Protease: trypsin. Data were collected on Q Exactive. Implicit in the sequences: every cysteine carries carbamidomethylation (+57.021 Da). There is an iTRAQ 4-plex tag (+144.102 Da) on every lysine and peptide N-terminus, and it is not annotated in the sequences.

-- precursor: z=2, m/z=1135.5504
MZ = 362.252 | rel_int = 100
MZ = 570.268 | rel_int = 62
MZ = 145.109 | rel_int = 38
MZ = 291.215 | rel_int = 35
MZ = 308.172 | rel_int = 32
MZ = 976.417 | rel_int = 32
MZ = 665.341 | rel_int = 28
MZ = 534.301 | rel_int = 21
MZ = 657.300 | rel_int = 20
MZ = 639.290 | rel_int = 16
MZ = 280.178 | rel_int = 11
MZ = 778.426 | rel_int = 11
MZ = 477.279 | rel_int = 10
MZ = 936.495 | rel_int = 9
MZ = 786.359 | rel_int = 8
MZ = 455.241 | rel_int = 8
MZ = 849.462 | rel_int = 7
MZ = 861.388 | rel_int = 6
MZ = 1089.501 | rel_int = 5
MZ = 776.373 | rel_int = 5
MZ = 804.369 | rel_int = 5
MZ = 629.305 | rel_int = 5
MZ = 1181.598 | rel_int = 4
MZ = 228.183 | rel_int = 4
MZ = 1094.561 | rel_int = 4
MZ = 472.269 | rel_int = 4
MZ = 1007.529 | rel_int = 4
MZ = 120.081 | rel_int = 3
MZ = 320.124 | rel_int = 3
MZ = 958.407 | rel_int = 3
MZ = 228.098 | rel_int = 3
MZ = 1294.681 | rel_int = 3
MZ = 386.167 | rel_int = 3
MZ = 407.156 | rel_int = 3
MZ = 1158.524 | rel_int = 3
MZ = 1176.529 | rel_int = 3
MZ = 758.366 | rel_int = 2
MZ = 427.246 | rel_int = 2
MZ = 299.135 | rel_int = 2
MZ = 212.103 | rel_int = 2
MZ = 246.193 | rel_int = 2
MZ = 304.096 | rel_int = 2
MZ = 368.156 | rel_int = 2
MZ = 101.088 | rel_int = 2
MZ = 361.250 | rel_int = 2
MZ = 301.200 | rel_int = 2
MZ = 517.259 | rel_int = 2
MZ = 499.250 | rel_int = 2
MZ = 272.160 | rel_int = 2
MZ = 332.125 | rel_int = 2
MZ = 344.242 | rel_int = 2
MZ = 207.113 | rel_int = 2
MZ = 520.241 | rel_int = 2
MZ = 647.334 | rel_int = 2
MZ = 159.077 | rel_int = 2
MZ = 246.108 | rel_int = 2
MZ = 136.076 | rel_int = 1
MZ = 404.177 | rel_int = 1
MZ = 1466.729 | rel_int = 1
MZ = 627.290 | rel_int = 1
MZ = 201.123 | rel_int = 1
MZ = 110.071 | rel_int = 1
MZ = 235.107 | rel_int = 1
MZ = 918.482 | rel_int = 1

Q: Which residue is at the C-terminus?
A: K, that is, lysine.

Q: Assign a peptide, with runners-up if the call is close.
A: YFDSFGDLSSASAIMGN[+0.9840]AK
Reliability: 99%

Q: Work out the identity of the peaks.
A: {"imm(F)": 120.081, "imm(Y)": 136.076, "intact tag": 145.109, "internal SA": 159.077, "internal LS": 201.123, "internal SF-CO": 207.113, "internal SSA-H2O": 228.098, "internal SF": 235.107, "internal SSA": 246.108, "internal SAI": 272.160, "a1": 280.178, "y1": 291.215, "internal MGN[+0.9840]": 304.096, "b1": 308.172, "internal FGD": 320.124, "y2-H2O": 344.242, "y2": 362.252, "internal DSFG": 407.156, "a2": 427.246, "b2": 455.241, "y3": 477.279, "y4": 534.301, "b3": 570.268, "a4": 629.305, "b4-H2O": 639.290, "b4": 657.300, "y5": 665.341, "a5": 776.373, "y6": 778.426, "b5-H2O": 786.359, "b5": 804.369, "y7": 849.462, "b6": 861.388, "y8-H2O": 918.482, "y8": 936.495, "b7-H2O": 958.407, "b7": 976.417, "y9": 1007.529, "b8": 1089.501, "y10": 1094.561, "b9-H2O": 1158.524, "b9": 1176.529, "y11": 1181.598, "y12": 1294.681, "y14": 1466.729}

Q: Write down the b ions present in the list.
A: b1, b2, b3, b4, b5, b6, b7, b8 and b9.

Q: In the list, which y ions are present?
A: y1, y2, y3, y4, y5, y6, y7, y8, y9, y10, y11, y12 and y14.